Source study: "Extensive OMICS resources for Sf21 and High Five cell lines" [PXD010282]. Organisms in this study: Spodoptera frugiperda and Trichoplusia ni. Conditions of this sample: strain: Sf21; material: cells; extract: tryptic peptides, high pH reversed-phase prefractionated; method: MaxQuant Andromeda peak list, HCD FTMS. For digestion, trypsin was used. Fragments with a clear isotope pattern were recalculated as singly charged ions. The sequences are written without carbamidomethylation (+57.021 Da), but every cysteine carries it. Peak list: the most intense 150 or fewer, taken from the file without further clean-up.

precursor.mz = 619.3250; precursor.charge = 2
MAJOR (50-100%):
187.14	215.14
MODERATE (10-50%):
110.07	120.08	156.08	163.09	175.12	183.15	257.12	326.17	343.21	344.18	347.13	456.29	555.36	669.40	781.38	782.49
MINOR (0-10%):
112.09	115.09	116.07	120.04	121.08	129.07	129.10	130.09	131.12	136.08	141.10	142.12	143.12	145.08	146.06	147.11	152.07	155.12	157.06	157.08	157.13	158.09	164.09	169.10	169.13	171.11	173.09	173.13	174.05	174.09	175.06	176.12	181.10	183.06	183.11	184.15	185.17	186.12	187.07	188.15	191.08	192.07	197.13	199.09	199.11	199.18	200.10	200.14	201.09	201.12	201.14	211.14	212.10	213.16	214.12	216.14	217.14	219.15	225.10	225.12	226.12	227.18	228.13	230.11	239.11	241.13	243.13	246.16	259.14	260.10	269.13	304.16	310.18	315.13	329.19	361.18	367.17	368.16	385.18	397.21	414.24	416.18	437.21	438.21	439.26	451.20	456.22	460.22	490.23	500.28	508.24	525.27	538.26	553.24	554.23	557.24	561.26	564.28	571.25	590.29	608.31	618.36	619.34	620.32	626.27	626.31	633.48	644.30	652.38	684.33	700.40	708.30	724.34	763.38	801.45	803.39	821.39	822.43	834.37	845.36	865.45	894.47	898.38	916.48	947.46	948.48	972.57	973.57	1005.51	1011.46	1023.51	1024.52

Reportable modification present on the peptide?
The answer is no.

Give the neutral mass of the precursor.
Neutral mass: 1236.635 Da; formula: (m/z − 1.00728) × 2.

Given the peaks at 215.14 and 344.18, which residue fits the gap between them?
The difference is 129.04, which corresponds to glutamate (E), residue mass 129.04.

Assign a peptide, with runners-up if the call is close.
TIELPIDAQTH
Confidence: almost certain

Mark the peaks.
y1: 156.08
y2: 257.12
y3: 385.18
y4: 456.22
y5: 571.25
y6: 684.33
y7: 781.38
y8: 894.47
y9: 1023.51
b2: 215.14
b3: 344.18
y2-18: 239.11
y3-18: 367.17
y3-17: 368.16
y4-18: 438.21
y5-18: 553.24
y5-17: 554.23
y7-18: 763.38
y9-18: 1005.51
b2-18: 197.13
b3-18: 326.17
a2: 187.14
int(LP-28): 183.15
int(DA): 187.07
int(AQ): 200.10
int(LP): 211.14
int(QT-18): 212.10
int(IE-18): 225.12
int(QT): 230.11
int(IE): 243.13
int(DAQ): 315.13
int(PIDA): 397.21
int(DAQT): 416.18
int(PIDAQ): 525.27
int(PIDAQT): 626.31
imm H: 110.07
y1 13C: 157.08
int(LP-28) 13C: 184.15
a2 13C: 188.15
b2 13C: 216.14

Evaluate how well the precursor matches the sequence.
Against the calculated m/z of 619.3248, the error is +0.3 ppm.

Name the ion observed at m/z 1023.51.
Assignment for m/z 1023.51: y9, i.e. the last 9 residues (ELPIDAQTH), charge 1+.